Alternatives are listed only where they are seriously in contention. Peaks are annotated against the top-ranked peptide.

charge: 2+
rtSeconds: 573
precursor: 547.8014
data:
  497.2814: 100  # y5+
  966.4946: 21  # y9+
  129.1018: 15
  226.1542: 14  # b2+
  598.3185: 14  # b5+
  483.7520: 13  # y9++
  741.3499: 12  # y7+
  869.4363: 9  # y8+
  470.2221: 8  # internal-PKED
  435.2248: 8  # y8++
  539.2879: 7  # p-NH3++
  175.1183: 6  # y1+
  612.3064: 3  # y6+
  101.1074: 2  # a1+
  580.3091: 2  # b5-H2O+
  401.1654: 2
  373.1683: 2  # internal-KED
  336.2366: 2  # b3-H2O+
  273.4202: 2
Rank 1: KPKEDPGPAR
Confidence in the match: very strong, 99%
Modified residues: none
Elemental formula: C47H79N15O15
Calculated monoisotopic mass: 1093.5880 Da
Bond coverage: 6 of 9
Source protein: Ribonuclease mitogillin (mitF, P67875)
Location: 138-147
Residues whose order the peaks leave open: P6-A9

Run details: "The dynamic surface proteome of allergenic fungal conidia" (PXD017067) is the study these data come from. The study profiles surface-exposed and secreted proteins of allergenic fungal conidia by trypsin shaving, comparing the Aspergillus fumigatus surface proteome across growth temperatures and germination stages, and extends the comparison to Alternaria alternata, Penicillium rubens and Cladosporium herbarum. Proteins were cut into peptides with trypsin. The peptides were measured on Q Exactive.